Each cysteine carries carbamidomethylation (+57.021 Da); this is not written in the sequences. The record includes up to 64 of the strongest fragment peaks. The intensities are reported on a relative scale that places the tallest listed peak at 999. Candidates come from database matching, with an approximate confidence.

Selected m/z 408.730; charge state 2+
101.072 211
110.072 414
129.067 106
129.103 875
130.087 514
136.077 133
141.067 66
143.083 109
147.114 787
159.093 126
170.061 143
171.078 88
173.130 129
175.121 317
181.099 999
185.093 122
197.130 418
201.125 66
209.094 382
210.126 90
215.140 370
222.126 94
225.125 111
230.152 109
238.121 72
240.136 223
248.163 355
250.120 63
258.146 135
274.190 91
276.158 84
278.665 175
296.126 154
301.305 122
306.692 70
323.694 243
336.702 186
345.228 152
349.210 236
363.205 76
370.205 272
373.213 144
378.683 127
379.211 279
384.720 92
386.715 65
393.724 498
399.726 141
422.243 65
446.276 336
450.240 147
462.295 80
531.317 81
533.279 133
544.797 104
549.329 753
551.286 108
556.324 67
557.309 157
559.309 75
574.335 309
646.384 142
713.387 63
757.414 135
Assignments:
y1-H2O 129.103
y1 147.114
y1-NH3 130.087
b4 373.213
prec-H2O(2+) 399.726
y5(2+) 258.146
b2-H2O 171.078
y2 276.158
Peptide call: TSIAAPEK, probability 0.70
Observed mass: 815.445 Da

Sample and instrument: The sample was obtained from Homo sapiens. Pooled culture medium (50 µL) and cartilage tissue digested with trypsin; nanoLC (EASY-nLC 1000, PepMap C18 25 cm) coupled to Q Exactive HF-X, DDA, label-free top-3 peptide quantification in Proteome Discoverer. The sample: material: explant culture medium; clinical group: normal (Collins grade 0-1); treatment: mechanical injury + TNF-alpha/IL-6/sIL-6R; dose: 60% strain impact; 25 ng/mL TNF-alpha + 50 ng/mL IL-6 + 250 ng/mL sIL-6R; time: pooled medium days 3-21; medium: low-glucose phenol red-free DMEM. Protein digestion was performed with trypsin. Tandem mass spectra were obtained on Q Exactive HF-X by means of HCD fragmentation.